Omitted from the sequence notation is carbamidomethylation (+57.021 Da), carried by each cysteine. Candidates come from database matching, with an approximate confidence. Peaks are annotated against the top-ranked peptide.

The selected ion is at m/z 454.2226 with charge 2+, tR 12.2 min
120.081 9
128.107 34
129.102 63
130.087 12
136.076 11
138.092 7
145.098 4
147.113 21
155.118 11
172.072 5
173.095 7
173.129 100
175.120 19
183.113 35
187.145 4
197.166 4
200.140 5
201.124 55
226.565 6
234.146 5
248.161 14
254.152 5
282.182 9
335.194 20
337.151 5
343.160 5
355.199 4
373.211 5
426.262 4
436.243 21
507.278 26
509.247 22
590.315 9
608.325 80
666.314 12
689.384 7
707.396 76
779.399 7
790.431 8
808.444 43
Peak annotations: y_1 175.120 | y_4 509.247 | y_5 608.325 | b_2 172.072 | immonium Y 136.076
ID: GNQVGYNR
Confidence: 98%
Modified residues: none; Precursor mass error: -0.1 ppm; Intensity explained: 17%; Bonds covered: 4 of 7; Precursor neutral mass: 906.431 Da; Order not shown by the fragments: G1-N2, G5-N7

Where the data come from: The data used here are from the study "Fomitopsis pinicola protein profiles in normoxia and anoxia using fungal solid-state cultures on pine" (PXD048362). The sample was sourced from Fomitopsis pinicola. Digest: trypsin. Acquisition was done on Orbitrap Exploris 480.